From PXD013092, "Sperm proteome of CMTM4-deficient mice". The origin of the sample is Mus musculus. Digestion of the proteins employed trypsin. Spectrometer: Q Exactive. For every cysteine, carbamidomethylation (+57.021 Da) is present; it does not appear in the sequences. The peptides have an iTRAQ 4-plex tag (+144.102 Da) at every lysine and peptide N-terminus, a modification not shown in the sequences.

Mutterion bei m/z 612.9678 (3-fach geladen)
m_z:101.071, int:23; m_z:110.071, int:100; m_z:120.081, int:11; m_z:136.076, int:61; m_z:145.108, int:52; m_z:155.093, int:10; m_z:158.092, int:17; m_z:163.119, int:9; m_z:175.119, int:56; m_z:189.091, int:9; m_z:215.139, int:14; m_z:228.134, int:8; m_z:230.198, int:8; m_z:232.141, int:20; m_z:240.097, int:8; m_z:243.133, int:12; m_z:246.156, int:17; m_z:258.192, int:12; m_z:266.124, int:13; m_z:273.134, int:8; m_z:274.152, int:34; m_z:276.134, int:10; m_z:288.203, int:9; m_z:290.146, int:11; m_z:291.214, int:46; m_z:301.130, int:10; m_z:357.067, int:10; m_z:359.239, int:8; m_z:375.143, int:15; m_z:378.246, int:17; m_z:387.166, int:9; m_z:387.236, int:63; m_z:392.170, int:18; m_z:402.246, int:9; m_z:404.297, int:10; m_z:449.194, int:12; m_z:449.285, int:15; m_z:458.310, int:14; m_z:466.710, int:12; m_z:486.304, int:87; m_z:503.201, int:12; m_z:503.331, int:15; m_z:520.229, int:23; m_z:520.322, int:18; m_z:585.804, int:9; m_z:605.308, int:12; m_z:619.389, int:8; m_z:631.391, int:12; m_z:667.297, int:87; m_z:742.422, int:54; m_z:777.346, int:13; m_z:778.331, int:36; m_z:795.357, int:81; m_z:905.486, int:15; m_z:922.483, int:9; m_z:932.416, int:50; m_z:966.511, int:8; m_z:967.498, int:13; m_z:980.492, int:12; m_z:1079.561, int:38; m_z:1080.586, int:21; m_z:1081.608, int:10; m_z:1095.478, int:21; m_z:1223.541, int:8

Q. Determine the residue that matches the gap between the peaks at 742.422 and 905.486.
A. The spacing comes out at 163.064. That corresponds to tyrosine (Y), residue mass 163.063.

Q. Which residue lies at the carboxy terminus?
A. Arginine, i.e. R.

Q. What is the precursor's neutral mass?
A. M = (m/z − 1.00728) × 3 = 1835.882 Da.

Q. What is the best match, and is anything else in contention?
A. ELVQQYHQFQCGR
Certainty: secure

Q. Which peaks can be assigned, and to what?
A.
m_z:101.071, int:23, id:imm. Q; m_z:110.071, int:100, id:imm. H; m_z:120.081, int:11, id:imm. F; m_z:136.076, int:61, id:imm. Y; m_z:145.108, int:52, id:tag ion; m_z:155.093, int:10, id:none; m_z:158.092, int:17, id:y1-NH3+; m_z:163.119, int:9, id:none; m_z:175.119, int:56, id:y1+; m_z:189.091, int:9, id:none; m_z:215.139, int:14, id:none; m_z:228.134, int:8, id:internal VQ; m_z:230.198, int:8, id:none; m_z:232.141, int:20, id:y2+; m_z:240.097, int:8, id:none; m_z:243.133, int:12, id:none; m_z:246.156, int:17, id:a1+; m_z:258.192, int:12, id:none; m_z:266.124, int:13, id:internal HQ; m_z:273.134, int:8, id:internal YH-CO; m_z:274.152, int:34, id:b1+; m_z:276.134, int:10, id:internal QF; m_z:288.203, int:9, id:none; m_z:290.146, int:11, id:none; m_z:291.214, int:46, id:none; m_z:301.130, int:10, id:internal YH; m_z:357.067, int:10, id:none; m_z:359.239, int:8, id:a2+; m_z:375.143, int:15, id:y3-NH3+; m_z:378.246, int:17, id:none; m_z:387.166, int:9, id:none; m_z:387.236, int:63, id:b2+; m_z:392.170, int:18, id:y3+; m_z:402.246, int:9, id:none; m_z:404.297, int:10, id:none; m_z:449.194, int:12, id:none; m_z:449.285, int:15, id:none; m_z:458.310, int:14, id:a3+; m_z:466.710, int:12, id:y7++; m_z:486.304, int:87, id:b3+; m_z:503.201, int:12, id:y4-NH3+; m_z:503.331, int:15, id:none; m_z:520.229, int:23, id:y4+; m_z:520.322, int:18, id:none; m_z:585.804, int:9, id:b8++; m_z:605.308, int:12, id:none; m_z:619.389, int:8, id:none; m_z:631.391, int:12, id:none; m_z:667.297, int:87, id:y5+; m_z:742.422, int:54, id:b5+; m_z:777.346, int:13, id:none; m_z:778.331, int:36, id:y6-NH3+; m_z:795.357, int:81, id:y6+; m_z:905.486, int:15, id:b6+; m_z:922.483, int:9, id:none; m_z:932.416, int:50, id:y7+; m_z:966.511, int:8, id:none; m_z:967.498, int:13, id:none; m_z:980.492, int:12, id:none; m_z:1079.561, int:38, id:none; m_z:1080.586, int:21, id:none; m_z:1081.608, int:10, id:none; m_z:1095.478, int:21, id:y8+; m_z:1223.541, int:8, id:y9+

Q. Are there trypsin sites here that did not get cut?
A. Zero missed sites.

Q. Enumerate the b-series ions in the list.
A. b1, b2, b3, b5, b6 and b8.

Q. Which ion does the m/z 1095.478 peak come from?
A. The peak at m/z 1095.478 belongs to y8+, i.e. the last 8 residues (YHQFQCGR), charge 1+.